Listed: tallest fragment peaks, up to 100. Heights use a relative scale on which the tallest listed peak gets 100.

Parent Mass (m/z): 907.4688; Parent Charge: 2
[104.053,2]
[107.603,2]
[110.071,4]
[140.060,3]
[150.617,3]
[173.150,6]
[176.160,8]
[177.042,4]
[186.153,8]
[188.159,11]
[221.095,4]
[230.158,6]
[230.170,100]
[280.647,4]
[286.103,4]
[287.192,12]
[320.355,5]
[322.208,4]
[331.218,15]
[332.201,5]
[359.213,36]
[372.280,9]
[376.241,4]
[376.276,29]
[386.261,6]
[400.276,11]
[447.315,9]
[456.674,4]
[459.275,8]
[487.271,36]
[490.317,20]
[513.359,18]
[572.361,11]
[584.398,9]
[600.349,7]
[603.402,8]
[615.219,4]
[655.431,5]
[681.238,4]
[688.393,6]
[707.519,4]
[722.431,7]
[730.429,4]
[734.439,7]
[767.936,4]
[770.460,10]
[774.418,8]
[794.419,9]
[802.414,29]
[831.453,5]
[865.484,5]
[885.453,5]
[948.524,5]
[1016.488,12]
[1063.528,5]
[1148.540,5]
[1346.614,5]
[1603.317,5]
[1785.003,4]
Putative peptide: (+229.16)-EQLSDM(+15.99)MMINK(+229.16)
How sure: 0.95
PTMs: a TMT 6/10/11-plex tag on the N-terminus, oxidation on M6 and a TMT 6/10/11-plex tag on K11; Molecular formula: C70[13C]8H134N16[15N]2O24S3; Calculated monoisotopic mass: 1812.9190 Da; Error: +2.3 ppm; Bond coverage: 9 of 10; Taxon: Homo sapiens; Precursor neutral mass: 1812.923 Da
Peak annotations:
376.276 → y1
490.317 → y2
603.402 → y3
734.439 → y4
865.484 → y5
359.213 → b1
487.271 → b2
600.349 → b3
802.414 → b5
948.524 → y6-CH4SO
885.453 → b6-CH4SO
1016.488 → b7-CH4SO
331.218 → a1
459.275 → a2
572.361 → a3
774.418 → a5
104.053 → Imm-M
230.170 → whole tag

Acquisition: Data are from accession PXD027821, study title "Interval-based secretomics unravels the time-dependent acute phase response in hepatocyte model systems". In terms of species, the sample is from Homo sapiens. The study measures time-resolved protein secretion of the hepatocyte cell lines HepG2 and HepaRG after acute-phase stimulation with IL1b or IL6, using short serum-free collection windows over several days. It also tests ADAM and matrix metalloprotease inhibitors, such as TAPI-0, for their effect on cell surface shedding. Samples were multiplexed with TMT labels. Digestion enzyme: trypsin. Acquisition was done on Q Exactive.